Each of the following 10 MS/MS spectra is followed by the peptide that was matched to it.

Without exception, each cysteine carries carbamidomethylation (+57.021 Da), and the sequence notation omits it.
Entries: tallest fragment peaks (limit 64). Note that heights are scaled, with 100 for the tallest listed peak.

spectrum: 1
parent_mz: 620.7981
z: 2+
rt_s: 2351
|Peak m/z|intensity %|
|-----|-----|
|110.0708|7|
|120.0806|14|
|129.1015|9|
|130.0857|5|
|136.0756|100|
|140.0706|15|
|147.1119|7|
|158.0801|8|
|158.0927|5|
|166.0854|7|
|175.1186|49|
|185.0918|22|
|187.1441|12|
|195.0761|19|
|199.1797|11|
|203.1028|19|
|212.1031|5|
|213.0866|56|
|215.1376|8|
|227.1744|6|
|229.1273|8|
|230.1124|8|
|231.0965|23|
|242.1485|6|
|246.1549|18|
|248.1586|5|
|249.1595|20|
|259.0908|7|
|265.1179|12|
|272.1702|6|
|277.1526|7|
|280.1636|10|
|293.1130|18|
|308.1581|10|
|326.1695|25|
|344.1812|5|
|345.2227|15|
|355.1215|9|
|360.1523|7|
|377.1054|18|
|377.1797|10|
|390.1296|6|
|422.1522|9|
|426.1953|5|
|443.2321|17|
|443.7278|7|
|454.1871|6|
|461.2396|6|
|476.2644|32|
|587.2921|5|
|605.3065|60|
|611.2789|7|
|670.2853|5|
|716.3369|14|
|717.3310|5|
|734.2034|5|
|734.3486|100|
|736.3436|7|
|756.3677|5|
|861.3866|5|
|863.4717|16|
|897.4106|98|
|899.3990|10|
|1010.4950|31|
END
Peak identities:
136.0756  immonium Y
158.0927  y1-NH3
175.1186  y1
187.1441  int TL-CO
203.1028  a2
213.0866  b2-H2O
215.1376  int TL
229.1273  y2-NH3
231.0965  b2
246.1549  y2
249.1595  int LY-CO
259.0908  int EE
265.1179  int YE-CO
277.1526  int LY
293.1130  int YE
326.1695  b3-H2O
344.1812  b3
345.2227  y3
390.1296  int EEM
422.1522  int YEE
476.2644  y4
587.2921  y5-H2O
605.3065  y5
716.3369  y6-H2O
734.3486  y6
897.4106  y7
1010.4950  y8
Proposed peptide: ETLYEEMVAR
Est. probability: 0.99
Close rivals: none
PTMs: none
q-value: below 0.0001
Measured neutral mass: 1239.582 Da
Residues the ladder does not order: E1-T2

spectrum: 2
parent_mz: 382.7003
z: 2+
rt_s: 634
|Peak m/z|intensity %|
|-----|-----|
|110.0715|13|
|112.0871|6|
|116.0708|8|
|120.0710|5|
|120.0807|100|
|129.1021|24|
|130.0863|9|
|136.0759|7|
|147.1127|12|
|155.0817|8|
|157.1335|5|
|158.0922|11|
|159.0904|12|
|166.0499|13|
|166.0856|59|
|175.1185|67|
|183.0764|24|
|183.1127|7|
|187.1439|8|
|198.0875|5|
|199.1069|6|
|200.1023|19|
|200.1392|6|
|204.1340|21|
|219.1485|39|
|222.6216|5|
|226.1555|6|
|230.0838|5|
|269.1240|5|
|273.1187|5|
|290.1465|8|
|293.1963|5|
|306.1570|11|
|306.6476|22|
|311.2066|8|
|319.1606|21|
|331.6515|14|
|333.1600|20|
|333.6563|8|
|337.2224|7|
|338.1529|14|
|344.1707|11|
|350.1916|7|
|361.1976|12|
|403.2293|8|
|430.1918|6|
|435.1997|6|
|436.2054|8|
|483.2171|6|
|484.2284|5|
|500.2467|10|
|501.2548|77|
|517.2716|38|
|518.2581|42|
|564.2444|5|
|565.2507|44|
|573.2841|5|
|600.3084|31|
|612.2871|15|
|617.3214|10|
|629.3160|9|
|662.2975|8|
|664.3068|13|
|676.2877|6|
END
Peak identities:
120.0807  immonium F
129.1021  y1-H2O
130.0863  y1-NH3
147.1127  y1
204.1340  y2
219.1485  a2
319.1606  y3
430.1918  y4-NH3
500.2467  y5-H2O
518.2581  y5
617.3214  y6
Proposed peptide: FVAQDGK
Est. probability: 0.98
Close rivals: none
PTMs: none
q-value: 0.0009
Measured neutral mass: 763.386 Da
Residues the ladder does not order: A3-Q4

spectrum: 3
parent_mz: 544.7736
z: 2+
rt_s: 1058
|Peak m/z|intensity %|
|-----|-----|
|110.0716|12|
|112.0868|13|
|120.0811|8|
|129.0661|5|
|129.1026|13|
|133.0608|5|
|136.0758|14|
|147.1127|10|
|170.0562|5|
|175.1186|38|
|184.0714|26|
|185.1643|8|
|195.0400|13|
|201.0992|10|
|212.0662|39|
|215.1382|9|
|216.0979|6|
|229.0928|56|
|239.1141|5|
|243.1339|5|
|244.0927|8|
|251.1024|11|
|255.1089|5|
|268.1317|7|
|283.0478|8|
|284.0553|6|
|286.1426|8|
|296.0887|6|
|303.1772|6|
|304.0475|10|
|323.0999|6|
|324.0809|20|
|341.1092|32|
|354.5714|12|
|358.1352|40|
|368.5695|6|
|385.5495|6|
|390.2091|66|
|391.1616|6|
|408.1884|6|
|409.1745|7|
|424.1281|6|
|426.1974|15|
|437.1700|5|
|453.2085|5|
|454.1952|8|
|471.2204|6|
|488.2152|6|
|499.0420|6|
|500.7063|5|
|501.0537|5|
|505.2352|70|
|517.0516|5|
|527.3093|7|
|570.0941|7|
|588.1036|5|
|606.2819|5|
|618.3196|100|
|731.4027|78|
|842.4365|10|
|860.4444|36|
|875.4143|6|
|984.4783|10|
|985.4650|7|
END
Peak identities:
112.0868  immonium R-NH3
175.1186  y1
201.0992  a2
212.0662  b2-NH3
215.1382  int EL-CO
216.0979  int SQ
229.0928  b2
243.1339  int EL
244.0927  int NE
303.1772  y2
341.1092  b3-NH3
358.1352  b3
390.2091  y3
453.2085  b4-H2O
454.1952  b4-NH3
471.2204  b4
505.2352  y4
618.3196  y5
731.4027  y6
842.4365  y7-H2O
860.4444  y7
Proposed peptide: NNELLDSQR
Est. probability: 0.99
Close rivals: none
PTMs: none
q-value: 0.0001
Measured neutral mass: 1087.533 Da
Residues the ladder does not order: none

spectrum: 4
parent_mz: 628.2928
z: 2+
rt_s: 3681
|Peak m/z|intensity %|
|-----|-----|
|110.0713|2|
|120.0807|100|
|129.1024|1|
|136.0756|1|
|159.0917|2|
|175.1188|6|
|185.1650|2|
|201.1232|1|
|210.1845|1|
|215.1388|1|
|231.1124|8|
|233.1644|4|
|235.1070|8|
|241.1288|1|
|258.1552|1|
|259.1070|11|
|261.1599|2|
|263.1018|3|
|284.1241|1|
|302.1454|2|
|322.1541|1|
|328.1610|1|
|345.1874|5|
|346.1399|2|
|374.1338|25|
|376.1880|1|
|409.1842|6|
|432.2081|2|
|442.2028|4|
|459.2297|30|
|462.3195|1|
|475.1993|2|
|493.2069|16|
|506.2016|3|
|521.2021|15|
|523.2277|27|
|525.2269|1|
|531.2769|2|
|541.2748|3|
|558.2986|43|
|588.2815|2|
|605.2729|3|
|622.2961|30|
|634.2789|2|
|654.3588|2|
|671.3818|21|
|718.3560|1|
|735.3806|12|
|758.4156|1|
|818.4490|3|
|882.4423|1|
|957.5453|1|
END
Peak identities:
120.0807  immonium F
175.1188  y1
231.1124  a2
233.1644  int FL-CO
235.1070  int FD-CO
258.1552  y2-CH4SO
259.1070  b2
261.1599  int FL
263.1018  int FD
322.1541  y2
345.1874  y3-CH4SO
346.1399  a3
374.1338  b3
376.1880  int DFL
409.1842  y3
459.2297  y4-CH4SO
493.2069  a4
506.2016  y4-NH3
521.2021  b4
523.2277  y4
558.2986  y5-CH4SO
605.2729  y5-NH3
622.2961  y5
671.3818  y6-CH4SO
718.3560  y6-NH3
735.3806  y6
818.4490  y7-CH4SO
882.4423  y7
Proposed peptide: (pyro)-QFDFLVNSM(ox)R
Est. probability: 0.99
Close rivals: none
PTMs: cyclisation to pyroglutamate on the N-terminus and oxidation on M9
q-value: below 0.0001
Measured neutral mass: 1254.571 Da
Residues the ladder does not order: Q1-F2

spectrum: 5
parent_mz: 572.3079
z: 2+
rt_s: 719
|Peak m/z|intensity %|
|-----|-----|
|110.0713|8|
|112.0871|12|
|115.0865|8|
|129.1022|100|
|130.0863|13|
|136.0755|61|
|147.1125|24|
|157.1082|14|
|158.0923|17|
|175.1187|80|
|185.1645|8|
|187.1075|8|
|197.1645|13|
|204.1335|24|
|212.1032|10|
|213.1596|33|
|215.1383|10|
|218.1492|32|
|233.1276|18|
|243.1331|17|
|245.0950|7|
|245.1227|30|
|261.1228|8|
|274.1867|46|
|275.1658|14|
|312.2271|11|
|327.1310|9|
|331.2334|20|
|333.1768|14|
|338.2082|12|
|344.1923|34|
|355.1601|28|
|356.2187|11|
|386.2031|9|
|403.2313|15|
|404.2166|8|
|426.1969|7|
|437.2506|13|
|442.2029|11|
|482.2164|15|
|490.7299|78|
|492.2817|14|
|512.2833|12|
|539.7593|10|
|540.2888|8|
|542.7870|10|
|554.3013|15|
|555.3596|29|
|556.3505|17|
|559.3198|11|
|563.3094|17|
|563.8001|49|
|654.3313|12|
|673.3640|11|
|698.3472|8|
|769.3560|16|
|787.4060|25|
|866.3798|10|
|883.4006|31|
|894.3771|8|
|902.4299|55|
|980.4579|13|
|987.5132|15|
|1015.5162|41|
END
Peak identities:
112.0871  immonium R-NH3
157.1082  y1-H2O
158.0923  y1-NH3
175.1187  y1
274.1867  y2
386.2031  y3-NH3
403.2313  y3
559.3198  y5
563.3094  prec-H2O^2
563.8001  prec-NH3^2
673.3640  y6
787.4060  y7
902.4299  y8
1015.5162  y9
Proposed peptide: KLDNNGVEVR
Est. probability: 0.99
Close rivals: none
PTMs: none
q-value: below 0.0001
Measured neutral mass: 1142.601 Da
Residues the ladder does not order: G6-V7

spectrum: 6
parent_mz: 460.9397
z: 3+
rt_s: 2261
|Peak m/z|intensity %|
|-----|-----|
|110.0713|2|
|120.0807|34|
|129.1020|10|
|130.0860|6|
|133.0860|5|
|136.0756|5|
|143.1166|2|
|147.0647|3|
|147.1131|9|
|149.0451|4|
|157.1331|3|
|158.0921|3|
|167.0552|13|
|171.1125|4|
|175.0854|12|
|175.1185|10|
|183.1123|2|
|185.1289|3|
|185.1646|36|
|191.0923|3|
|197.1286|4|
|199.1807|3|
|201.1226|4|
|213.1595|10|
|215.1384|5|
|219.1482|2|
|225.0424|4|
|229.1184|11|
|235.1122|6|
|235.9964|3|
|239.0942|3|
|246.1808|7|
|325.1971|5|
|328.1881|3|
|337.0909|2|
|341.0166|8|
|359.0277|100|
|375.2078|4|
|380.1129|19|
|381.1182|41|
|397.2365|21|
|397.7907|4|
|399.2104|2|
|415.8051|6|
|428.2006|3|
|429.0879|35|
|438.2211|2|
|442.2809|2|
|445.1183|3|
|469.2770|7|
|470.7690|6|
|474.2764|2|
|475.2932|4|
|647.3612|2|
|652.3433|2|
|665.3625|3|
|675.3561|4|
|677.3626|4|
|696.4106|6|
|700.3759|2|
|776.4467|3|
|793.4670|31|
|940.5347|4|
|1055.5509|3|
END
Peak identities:
120.0807  immonium F
129.1020  y1-H2O
130.0860  y1-NH3
147.1131  y1
185.1646  a2
213.1595  b2
325.1971  int PAR
328.1881  int VLD
397.2365  y7^2
469.2770  y4
470.7690  y8^2
647.3612  int PARPPQ
696.4106  y6
776.4467  y7-NH3
793.4670  y7
940.5347  y8
1055.5509  y9
Proposed peptide: LVLDFPARPPQK
Est. probability: 0.99
Close rivals: none
PTMs: none
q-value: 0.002
Measured neutral mass: 1379.797 Da
Residues the ladder does not order: L1-V2, A7-R8, P9-Q11

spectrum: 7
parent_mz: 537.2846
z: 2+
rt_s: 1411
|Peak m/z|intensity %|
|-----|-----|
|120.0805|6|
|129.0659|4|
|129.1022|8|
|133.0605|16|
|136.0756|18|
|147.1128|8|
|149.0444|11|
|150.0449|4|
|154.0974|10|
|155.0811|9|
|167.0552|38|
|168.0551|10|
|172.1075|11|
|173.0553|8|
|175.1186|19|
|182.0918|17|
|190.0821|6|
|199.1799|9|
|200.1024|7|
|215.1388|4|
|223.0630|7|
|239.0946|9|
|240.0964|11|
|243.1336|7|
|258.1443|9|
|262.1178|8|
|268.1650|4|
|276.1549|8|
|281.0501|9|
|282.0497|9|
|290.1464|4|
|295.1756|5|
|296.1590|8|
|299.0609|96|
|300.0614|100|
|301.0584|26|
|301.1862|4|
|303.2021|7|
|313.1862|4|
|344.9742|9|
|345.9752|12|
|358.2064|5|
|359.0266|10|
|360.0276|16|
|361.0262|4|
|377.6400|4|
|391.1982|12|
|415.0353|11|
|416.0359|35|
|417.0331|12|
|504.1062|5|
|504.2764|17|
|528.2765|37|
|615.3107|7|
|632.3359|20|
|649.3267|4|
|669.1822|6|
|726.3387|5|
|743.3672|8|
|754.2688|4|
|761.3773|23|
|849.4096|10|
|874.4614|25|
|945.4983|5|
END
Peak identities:
172.1075  a2
175.1186  y1
182.0918  b2-H2O
200.1024  b2
290.1464  y2
295.1756  b3-H2O
296.1590  b3-NH3
313.1862  b3
504.2764  y4
528.2765  prec-H2O^2
615.3107  y5-NH3
632.3359  y5
743.3672  y6-H2O
761.3773  y6
874.4614  y7
945.4983  y8
Proposed peptide: QALEQLTDR
Est. probability: 0.99
Close rivals: none
PTMs: none
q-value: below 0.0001
Measured neutral mass: 1072.555 Da
Residues the ladder does not order: L6-T7

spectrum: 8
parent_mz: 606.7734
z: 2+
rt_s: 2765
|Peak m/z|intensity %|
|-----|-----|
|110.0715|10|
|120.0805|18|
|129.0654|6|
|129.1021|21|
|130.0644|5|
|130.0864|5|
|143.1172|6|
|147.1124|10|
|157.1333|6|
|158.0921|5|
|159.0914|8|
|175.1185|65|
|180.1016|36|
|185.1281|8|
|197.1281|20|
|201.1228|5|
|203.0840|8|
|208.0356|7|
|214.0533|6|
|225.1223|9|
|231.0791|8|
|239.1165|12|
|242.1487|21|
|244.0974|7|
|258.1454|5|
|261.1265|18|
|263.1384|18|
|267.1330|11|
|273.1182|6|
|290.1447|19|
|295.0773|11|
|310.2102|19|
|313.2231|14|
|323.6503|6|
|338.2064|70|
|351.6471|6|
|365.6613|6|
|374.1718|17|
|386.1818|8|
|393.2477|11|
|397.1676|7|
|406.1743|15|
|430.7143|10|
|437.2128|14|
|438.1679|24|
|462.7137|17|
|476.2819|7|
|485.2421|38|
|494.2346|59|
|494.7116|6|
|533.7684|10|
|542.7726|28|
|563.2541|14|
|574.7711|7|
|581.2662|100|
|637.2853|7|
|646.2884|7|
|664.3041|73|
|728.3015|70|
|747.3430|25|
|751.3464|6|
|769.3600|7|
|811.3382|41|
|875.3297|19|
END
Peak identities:
120.0805  immonium F
158.0921  y1-NH3
175.1185  y1
197.1281  a2
225.1223  b2
261.1265  int LM(ox)
273.1182  y2-NH3
290.1447  y2
295.0773  int M(ox)M(ox)
310.2102  a3
338.2064  b3
406.1743  y7-CH4SO^2
437.2128  y3
438.1679  y7^2
462.7137  y8-CH4SO^2
485.2421  b4
494.2346  y4
494.7116  y8^2
563.2541  y5-H2O
574.7711  prec-CH4SO^2
581.2662  y5
664.3041  y6-CH4SO
728.3015  y6
811.3382  y7-CH4SO
875.3297  y7
Proposed peptide: (pyro)-QLLM(ox)M(ox)SGFDR
Est. probability: 0.99
Close rivals: none
PTMs: cyclisation to pyroglutamate on the N-terminus, oxidation on M4 and oxidation on M5
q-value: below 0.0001
Measured neutral mass: 1211.532 Da
Residues the ladder does not order: Q1-L2

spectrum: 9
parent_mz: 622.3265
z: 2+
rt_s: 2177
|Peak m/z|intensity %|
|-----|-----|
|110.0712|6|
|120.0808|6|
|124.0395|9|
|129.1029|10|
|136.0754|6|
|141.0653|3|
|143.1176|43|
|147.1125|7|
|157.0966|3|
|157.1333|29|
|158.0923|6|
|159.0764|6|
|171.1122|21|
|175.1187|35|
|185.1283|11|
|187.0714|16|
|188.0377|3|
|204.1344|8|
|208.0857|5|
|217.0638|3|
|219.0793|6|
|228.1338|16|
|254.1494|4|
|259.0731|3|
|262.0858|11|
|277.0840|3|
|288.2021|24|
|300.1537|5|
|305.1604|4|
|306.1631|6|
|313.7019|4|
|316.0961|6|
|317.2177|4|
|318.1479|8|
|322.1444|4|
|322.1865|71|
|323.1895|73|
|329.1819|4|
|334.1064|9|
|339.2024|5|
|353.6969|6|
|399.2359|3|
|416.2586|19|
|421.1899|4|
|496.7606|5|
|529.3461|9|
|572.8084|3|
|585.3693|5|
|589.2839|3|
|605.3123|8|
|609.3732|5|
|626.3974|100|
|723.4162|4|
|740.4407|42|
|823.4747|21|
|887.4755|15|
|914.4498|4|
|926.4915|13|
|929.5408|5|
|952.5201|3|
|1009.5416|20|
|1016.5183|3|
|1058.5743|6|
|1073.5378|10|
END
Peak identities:
143.1176  a2
158.0923  y1-NH3
159.0764  int GE-CO
171.1122  b2
175.1187  y1
187.0714  int GE
228.1338  b3
259.0731  int EM(ox)-H2O
262.0858  int M(ox)N
277.0840  int EM(ox)
288.2021  y2
300.1537  int LGE
313.7019  y5^2
316.0961  int GEM(ox)-H2O
334.1064  int GEM(ox)
339.2024  int PLQ
399.2359  y3-NH3
416.2586  y3
529.3461  y4
609.3732  y5-NH3
626.3974  y5
723.4162  y6-NH3
740.4407  y6
823.4747  y7-CH4SO
887.4755  y7
952.5201  y8-CH4SO
1009.5416  y9-CH4SO
1016.5183  y8
1073.5378  y9
Proposed peptide: GLGEM(ox)NPLQLR
Est. probability: 0.99
Close rivals: none
PTMs: oxidation on M5
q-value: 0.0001
Measured neutral mass: 1242.638 Da
Residues the ladder does not order: G1-L2

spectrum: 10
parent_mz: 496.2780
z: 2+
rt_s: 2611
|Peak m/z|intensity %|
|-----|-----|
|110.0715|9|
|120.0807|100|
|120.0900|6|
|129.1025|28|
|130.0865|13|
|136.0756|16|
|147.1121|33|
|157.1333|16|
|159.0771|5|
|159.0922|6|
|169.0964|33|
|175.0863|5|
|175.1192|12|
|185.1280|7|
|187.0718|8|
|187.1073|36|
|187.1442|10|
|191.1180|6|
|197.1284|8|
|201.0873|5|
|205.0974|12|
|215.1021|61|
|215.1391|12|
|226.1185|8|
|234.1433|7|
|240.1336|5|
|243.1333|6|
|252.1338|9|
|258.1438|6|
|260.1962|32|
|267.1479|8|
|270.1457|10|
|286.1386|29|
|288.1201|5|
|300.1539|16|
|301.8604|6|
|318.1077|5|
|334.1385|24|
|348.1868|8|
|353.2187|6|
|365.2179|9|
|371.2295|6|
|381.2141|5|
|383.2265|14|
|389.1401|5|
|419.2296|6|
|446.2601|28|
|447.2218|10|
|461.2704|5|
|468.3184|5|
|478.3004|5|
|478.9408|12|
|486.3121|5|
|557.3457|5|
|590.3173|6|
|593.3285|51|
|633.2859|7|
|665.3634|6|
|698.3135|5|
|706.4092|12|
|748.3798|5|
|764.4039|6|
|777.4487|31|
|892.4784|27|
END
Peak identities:
120.0807  immonium F
129.1025  y1-H2O
130.0865  y1-NH3
147.1121  y1
157.1333  int AL-CO
159.0771  int DA-CO
185.1280  int AL
187.0718  int DA
187.1073  a2
205.0974  int FG
215.1021  b2
215.1391  int EL-CO
243.1333  int EL
258.1438  a3
260.1962  y2
286.1386  b3
300.1539  int DAL
334.1385  int FGE
371.2295  y3-H2O
381.2141  b4-H2O
446.2601  y4
447.2218  int DALF
593.3285  y5
706.4092  y6
777.4487  y7
892.4784  y8
Proposed peptide: VDALFGELK
Est. probability: 0.99
Close rivals: none
PTMs: none
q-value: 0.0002
Measured neutral mass: 990.541 Da
Residues the ladder does not order: G6-E7

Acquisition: The peptides come from proteins digested with trypsin. Fragmentation by HCD; spectra measured on Q Exactive.